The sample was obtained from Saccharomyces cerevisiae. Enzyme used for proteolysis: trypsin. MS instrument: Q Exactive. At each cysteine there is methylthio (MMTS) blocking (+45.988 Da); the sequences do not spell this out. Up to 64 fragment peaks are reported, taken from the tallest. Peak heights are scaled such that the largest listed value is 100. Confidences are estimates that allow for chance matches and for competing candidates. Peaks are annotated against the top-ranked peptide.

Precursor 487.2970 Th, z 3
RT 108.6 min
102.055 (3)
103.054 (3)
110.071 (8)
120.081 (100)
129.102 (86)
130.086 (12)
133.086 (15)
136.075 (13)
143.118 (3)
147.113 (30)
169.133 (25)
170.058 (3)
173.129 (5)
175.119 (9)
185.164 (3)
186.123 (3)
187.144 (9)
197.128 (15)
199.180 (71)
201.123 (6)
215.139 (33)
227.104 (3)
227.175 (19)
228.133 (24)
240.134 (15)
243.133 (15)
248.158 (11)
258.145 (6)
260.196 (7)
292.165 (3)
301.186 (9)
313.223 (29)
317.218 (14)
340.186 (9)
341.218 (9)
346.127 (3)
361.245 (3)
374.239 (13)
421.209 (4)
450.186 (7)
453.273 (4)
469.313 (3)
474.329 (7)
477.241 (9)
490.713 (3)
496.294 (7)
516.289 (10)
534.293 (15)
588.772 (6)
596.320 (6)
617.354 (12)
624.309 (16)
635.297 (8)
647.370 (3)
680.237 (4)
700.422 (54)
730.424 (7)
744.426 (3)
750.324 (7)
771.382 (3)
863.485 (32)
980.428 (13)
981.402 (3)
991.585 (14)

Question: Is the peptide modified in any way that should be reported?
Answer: No modifications to list.

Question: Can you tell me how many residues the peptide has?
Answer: Number of residues: 12.

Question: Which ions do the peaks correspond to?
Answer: y1 +K (147.113) | y2 +T (248.158) | y3 +L (361.245) | y4 +L (474.329) | y6 +PE (700.422) | y7 +Y (863.485) | y8 +K (991.585) | y8++ (496.294) | y10++ +LE (617.354) | b2 +II (227.175) | y1-H2O (129.102) | y1-NH3 (130.086) | a2 (199.180) | internal PEL (340.186) | internal EKY (421.209) | internal PELL (453.273) | internal LEKY (534.293) | imm(E) (102.055) | imm(Y) (136.075)

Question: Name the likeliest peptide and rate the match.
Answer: IILEKYPELLTK, 99%

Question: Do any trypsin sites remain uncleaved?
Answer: 1, namely after K5.

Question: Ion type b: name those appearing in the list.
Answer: b2.